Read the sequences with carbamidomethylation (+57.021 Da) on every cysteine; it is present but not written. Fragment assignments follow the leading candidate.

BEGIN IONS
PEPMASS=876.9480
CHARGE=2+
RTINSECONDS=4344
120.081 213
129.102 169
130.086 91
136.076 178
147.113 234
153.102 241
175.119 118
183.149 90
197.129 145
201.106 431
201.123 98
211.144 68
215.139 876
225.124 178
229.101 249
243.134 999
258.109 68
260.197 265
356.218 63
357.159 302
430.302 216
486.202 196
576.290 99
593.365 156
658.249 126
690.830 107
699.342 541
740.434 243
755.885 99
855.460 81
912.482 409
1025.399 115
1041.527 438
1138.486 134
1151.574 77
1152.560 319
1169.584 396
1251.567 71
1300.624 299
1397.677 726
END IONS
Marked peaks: b2 243.134 | a2 215.139 | y12 1397.677 | y12++ 699.342 | y9 1041.527 | int PM-CO 201.106 | y8 912.482 | y10 1169.584 | y10-NH3 1152.560 | int PMQ 357.159 | y11 1300.624 | y2 260.197 | int PM 229.101 | y6 740.434 | y1 147.113 | y4 430.302 | Imm-F 120.081 | int PMQE 486.202 | Imm-Y 136.076 | b2-H2O 225.124 | y1-H2O 129.102 | y5 593.365 | int PMQEGD 658.249 | y12-NH3++ 690.830 | y10-H2O++ 576.290 | y13++ 755.885 | y1-NH3 130.086 | int LP-CO 183.149 | y7 855.460 | y10-H2O 1151.574 | int LP 211.144 | int QE 258.109 | b3 356.218
First choice: ELLPMQEGDFYGILK
Reliability: 99%
Elemental formula: C81H125N17O24S | Calculated mass: 1751.8804 Da | Cleavages seen: 12 of 14 | Protein match: Pyruvate, phosphate dikinase (GQ588_03370, A0A857DGC1) | Species: Dehalobacter restrictus | Residues the ladder does not order: E1-L2, G12-I13

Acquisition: Sampled organism(s): Dehalobacter restrictus. The protease here was trypsin. Acquisition details: instrument Orbitrap Exploris 480, fragmentation HCD.